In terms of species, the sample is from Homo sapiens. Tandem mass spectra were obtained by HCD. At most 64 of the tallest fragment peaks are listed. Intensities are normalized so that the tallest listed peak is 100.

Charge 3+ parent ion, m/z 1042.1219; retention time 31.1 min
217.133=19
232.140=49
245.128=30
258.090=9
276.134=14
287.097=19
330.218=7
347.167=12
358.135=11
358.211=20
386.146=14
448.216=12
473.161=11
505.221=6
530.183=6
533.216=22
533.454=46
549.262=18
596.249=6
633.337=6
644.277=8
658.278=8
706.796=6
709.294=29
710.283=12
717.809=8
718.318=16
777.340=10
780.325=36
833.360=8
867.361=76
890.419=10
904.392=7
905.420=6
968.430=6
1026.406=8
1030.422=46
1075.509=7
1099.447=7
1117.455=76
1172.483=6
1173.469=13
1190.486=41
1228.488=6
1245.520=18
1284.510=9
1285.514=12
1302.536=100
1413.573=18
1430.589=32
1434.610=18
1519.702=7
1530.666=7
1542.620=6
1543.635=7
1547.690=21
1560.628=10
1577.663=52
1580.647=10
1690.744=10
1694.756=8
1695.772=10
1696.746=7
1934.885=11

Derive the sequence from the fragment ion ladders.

Precursor: m/z 1042.1219; charge: 3+; neutral mass: 3123.344 Da.

y ladder (C-terminus first), start = water + proton (19.018):
y2 232.140: +213.122 = a gap that fits G + R, or N + V (order open)
y3 347.167: +115.027 = D
y4 448.216: +101.049 = T
y5 549.262: +101.046 = T
y6 709.294: +160.032 = C(+57.02)
y7 780.325: +71.031 = A
y8 867.361: +87.036 = S
y9 1030.422: +163.061 = Y
y10 1117.455: +87.033 = S
y11 1245.520: +128.065 = Q
y12 1302.536: +57.016 = G
y13 1430.589: +128.053 = Q
y14 1577.663: +147.074 = F
y15 1690.744: +113.081 = L/I
Last y ion to whole peptide (MH+): 1433.61 = an unread stretch

Reading from the N-terminal end, the b series starts at a proton (1.007):
b 287.097: +286.090 = an unread stretch
b 358.135: +71.038 = A
b 473.161: +115.026 = D
b 530.183: +57.022 = G
b 658.278: +128.095 = K
b 1190.486: +532.208 = an unread stretch
b 1434.610: +244.124 = a gap that fits F + P, or L/I + M (order open)
b 1547.690: +113.080 = L/I
b 1694.756: +147.066 = F

From these steps alone: (286.090 Da)ADGK(532.208 Da)(244.124 Da)LFQGQSYSAC(cam)TTD(213.122 Da). Mass does not tell L from I, so L stands for either.

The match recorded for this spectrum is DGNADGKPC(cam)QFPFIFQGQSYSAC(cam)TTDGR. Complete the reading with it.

286.090: DGN, 286.091 by calculation
532.208: PC(cam)QF, 532.210 by calculation
244.124: PF, 244.121 by calculation
213.122: GR, 213.123 by calculation
Its calculated mass is 3123.345 Da, and the precursor gives 3123.344.

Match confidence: 99%
Peaks accounted for: 217.133 is int FP-CO; 232.140 is y2; 245.128 is int FP; 258.090 is int PC(cam); 276.134 is int QF; 287.097 is b3; 347.167 is y3; 358.135 is b4; 358.211 is int PFI; 386.146 is int PC(cam)Q; 448.216 is y4; 473.161 is b5; 530.183 is b6; 533.216 is int PC(cam)QF; 549.262 is y5; 633.337 is int PFIFQ; 644.277 is b12^2; 658.278 is b7; 706.796 is y13-H2O^2; 709.294 is y6; 717.809 is b13^2; 777.340 is int PC(cam)QFPF; 780.325 is y7; 867.361 is y8; 1030.422 is y9; 1099.447 is y10-H2O; 1117.455 is y10; 1172.483 is b11-H2O; 1173.469 is b11-NH3; 1190.486 is b11; 1228.488 is y11-NH3; 1245.520 is y11; 1285.514 is y12-NH3; 1302.536 is y12; 1413.573 is y13-NH3; 1430.589 is y13; 1434.610 is b13; 1519.702 is a14; 1530.666 is b14-NH3; 1547.690 is b14; 1560.628 is y14-NH3; 1577.663 is y14; 1690.744 is y15; 1694.756 is b15; 1695.772 is b15 iso1